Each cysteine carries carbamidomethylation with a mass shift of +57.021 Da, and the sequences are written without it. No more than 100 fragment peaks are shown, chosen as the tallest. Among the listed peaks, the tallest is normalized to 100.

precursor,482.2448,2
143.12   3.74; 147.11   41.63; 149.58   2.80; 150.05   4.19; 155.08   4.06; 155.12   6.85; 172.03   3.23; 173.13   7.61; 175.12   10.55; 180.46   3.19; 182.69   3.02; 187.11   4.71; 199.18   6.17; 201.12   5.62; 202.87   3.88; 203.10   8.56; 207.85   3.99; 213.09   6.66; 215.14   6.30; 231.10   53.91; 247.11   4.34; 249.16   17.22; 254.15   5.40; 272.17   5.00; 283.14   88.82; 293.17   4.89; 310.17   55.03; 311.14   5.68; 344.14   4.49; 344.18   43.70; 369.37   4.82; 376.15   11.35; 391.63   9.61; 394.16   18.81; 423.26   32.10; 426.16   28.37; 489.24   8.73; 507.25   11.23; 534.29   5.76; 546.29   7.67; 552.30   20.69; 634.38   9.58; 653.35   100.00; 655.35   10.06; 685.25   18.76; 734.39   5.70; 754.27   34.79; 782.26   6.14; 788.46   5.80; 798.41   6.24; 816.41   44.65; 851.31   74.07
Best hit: FYTELYK
Probability correct: 0.99
Modified residues: none
Theoretical neutral mass: 962.4749 Da
Cleavages seen: 6 of 6
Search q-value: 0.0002
Protein: Biosynthetic arginine decarboxylase (speA, A0A1Z3NCA5)
Observed mass: 962.475 Da
Marked peaks: 147.11 [y1+] | 203.10 [int TE-CO] | 213.09 [int TE-H2O] | 231.10 [int TE] | 283.14 [a2+] | 310.17 [y2+] | 311.14 [b2+] | 344.18 [int TEL] | 423.26 [y3+] | 507.25 [int YTEL] | 534.29 [y4-H2O+] | 552.30 [y4+] | 653.35 [y5+] | 816.41 [y6+]

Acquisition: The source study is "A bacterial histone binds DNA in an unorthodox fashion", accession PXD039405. Experimental condition: organism: Bdellovibrio bacteriovorus; material: cells; extract: whole cell extract; method: Q Exactive, HCD, 120 min gradient. The proteins underwent trypsin digestion. Peptides were fragmented with HCD.